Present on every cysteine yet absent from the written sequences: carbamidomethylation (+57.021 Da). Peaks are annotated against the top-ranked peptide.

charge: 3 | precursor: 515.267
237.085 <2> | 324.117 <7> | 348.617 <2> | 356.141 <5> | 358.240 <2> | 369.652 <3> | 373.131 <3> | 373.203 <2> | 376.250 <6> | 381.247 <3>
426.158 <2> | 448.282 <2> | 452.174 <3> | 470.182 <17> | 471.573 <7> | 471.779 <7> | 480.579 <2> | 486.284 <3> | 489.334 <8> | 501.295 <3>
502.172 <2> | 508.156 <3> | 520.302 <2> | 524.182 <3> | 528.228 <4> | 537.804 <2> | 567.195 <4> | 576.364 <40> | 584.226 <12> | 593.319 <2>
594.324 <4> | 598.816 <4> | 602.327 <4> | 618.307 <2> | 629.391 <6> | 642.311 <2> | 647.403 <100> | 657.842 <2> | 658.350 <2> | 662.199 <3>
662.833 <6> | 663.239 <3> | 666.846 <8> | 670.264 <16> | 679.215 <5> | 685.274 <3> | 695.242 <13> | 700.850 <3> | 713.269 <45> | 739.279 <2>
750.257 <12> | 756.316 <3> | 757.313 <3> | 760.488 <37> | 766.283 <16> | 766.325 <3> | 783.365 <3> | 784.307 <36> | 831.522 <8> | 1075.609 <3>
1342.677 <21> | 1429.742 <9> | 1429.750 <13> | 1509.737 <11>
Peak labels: 376.250 [y3 +TKK]; 489.334 [y4 +I]; 576.364 [y5 +S]; 647.403 [y6 +A]; 760.488 [y7 +I]; 831.522 [y8 +A]; 537.804 [y10²⁺ +NE]; 602.327 [y11²⁺ +E]; 666.846 [y12²⁺ +E]; 1429.750 [y13 +P]; 470.182 [b4]; 584.226 [b5 +N]; 713.269 [b6 +E]; 784.307 [b7 +A]; 358.240 [y3-H2O]; 629.391 [y6-H2O]; 471.779 [y9-H2O²⁺]; 593.319 [y11-H2O²⁺]; 657.842 [y12-H2O²⁺]; 324.117 [b3-NH3]; 452.174 [b4-H2O]; 567.195 [b5-NH3]; 766.283 [b7-H2O]; 685.274 [a6]; 356.141 [int PEE]; 373.131 [int EEN]; 373.203 [int ASIT]; 502.172 [int EENE]; 670.264 [int PEENEA]; 658.350 [y12-H2O²⁺+i]
Suggested sequence: NPEENEAIASITKK (confidence 99%)
Modified residues: none
Molecular formula: C65H110N18O25
Calculated mass: 1542.7890 Da
Matched intensity: 73%
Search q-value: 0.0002
From protein: Pulmonary surfactant-associated protein A (Sftpa1, P35242)
Taxon: Mus musculus

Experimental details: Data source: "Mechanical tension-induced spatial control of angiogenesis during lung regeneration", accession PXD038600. The sample comes from Mus musculus. The digesting enzyme was trypsin. Measured on Q Exactive HF.